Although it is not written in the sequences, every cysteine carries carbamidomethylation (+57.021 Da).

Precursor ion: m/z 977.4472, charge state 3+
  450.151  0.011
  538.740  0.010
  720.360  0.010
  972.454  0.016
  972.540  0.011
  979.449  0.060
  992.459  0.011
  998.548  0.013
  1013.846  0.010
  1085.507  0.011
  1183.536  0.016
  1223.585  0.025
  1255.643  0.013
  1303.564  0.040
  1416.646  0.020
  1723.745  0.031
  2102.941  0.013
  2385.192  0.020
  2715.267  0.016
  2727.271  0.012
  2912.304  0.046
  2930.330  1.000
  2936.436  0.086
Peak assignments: 1085.51 y17 2+ | 1303.56 b10 | 1416.65 b11 +I | 1723.75 b13 +FC
Rank 1: NTCQKEEIYHIFCGIQSLCCLEK (confidence 60%)
Precursor neutral mass: 2929.320 Da

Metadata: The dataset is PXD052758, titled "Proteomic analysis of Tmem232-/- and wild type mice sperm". The sample under study is from Mus musculus. Sample conditions: material: sperm from caudal epididymis; time: 8 weeks old; multiplexed genotypes: Tmem232 knockout and wild type. Digestion of the proteins employed trypsin. The instrument in this experiment was timsTOF Pro. Processing: isotope clusters collapsed and converted to charge 1; other peaks left as measured.